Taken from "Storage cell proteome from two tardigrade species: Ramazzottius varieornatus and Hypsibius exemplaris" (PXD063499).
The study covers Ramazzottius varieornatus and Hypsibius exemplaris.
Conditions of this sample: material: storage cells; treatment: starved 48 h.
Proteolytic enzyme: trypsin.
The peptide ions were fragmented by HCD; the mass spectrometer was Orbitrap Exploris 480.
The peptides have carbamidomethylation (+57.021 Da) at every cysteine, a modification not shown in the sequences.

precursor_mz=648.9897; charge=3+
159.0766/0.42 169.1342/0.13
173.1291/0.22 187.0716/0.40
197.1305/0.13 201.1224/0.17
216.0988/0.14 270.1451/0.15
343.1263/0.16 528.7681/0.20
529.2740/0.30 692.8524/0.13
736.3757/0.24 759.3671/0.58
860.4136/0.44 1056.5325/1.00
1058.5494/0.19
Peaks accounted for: {"1056.5325": "y9+", "759.3671": "y6+", "860.4136": "y7+", "159.0766": "a2+", "187.0716": "b2+", "529.2740": "y4-H2O+", "736.3757": "y13++", "173.1291": "int(SL-CO)", "528.7681": "y9++", "201.1224": "int(SL)", "343.1263": "b4-H2O+", "216.0988": "int(SQ)", "197.1305": "int(PV)", "692.8524": "y12++", "169.1342": "int(PV-CO)"}
Proposed peptides:
1. GESSLSLSQPVTPDEDRK (prob. 90%)
Formula: C80H133N23O33
Mass error: +1.9 ppm
Matched intensity: 93%
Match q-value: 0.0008
Source protein: Uridine phosphorylase 2 (BV898_02362, A0A1W0X7W8)
Protein positions: 426-443
Species: Hypsibius exemplaris
Residues whose order the peaks leave open: G1-E2, S3-L5, L7-Q9, P10-V11, P13-K18